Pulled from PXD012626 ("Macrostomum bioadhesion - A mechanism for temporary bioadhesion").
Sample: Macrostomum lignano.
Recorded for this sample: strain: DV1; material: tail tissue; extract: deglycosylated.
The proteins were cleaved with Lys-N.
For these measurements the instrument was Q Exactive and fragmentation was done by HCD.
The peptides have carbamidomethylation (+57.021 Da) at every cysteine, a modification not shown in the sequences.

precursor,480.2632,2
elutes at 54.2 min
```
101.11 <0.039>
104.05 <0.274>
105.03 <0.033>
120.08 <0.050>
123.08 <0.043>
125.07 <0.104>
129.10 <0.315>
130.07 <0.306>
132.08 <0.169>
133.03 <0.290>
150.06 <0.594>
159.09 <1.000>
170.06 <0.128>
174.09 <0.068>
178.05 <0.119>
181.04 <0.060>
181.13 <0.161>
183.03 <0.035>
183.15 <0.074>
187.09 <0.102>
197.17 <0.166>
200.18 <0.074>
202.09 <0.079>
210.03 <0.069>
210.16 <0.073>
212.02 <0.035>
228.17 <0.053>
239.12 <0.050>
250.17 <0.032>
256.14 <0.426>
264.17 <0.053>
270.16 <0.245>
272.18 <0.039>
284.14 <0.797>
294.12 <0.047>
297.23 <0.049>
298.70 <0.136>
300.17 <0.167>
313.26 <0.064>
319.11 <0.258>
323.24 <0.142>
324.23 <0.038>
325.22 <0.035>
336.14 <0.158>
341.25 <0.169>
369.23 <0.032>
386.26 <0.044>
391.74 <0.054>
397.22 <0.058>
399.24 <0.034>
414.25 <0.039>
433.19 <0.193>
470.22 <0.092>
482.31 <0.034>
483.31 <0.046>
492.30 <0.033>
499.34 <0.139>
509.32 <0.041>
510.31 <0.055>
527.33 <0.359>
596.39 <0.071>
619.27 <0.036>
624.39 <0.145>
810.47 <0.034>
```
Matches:
* KVIWPWM, confident, 99%
Modifications: none
Theoretical neutral mass: 958.5099 Da
Error: +2.0 ppm
Bond coverage: 5 of 6
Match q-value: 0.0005
Precursor neutral mass: 958.512 Da
Fragment annotation:
159.09 → imm(W)
284.14 → int WP
150.06 → y1
256.14 → int WP-28
527.33 → b4
104.05 → imm(M)
433.19 → y3
341.25 → b3
300.17 → int IW
336.14 → y2
624.39 → b5
323.24 → b3-18
499.34 → a4
470.22 → int WPW
200.18 → a2
210.16 → b2-18
596.39 → a5
313.26 → a3
397.22 → b6-17^2+
510.31 → b4-17
264.17 → b4^2+
228.17 → b2
509.32 → b4-18
101.11 → a1
272.18 → int IW-28
324.23 → b3-17
619.27 → y4
810.47 → b6
399.24 → int VIW